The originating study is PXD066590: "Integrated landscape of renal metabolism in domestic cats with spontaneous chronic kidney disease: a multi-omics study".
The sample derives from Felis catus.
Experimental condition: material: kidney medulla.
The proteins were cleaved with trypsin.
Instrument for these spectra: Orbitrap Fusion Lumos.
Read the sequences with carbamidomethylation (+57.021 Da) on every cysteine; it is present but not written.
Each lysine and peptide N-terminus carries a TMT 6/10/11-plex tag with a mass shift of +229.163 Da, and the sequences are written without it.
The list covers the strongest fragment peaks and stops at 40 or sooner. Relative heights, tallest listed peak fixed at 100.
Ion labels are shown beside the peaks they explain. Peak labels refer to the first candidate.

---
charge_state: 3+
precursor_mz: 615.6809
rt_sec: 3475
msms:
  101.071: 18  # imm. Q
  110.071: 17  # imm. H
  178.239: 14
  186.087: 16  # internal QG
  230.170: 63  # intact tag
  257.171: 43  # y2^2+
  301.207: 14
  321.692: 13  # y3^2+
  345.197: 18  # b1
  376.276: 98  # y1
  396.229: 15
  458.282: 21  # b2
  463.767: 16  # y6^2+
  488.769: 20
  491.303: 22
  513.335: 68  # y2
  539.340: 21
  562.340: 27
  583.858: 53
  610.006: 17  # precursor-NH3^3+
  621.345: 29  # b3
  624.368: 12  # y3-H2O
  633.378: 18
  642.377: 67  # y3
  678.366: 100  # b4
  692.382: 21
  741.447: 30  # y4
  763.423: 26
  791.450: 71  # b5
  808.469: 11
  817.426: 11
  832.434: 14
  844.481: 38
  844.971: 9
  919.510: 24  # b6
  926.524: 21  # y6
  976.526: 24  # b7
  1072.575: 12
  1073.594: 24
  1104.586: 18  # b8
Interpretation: DIYGLQGQVEHK
Reliability: 0.99
PTMs: only the fixed ones
Share of listed intensity explained: 68%
Bonds covered: 11 of 11
Source protein: Lipid droplet-associated hydrolase (LDAH, A0ABI7X6N9)
Position in protein: 120-131
Organism: Felis catus
Precursor neutral mass: 1844.021 Da
Order not fixed by the main ion series: none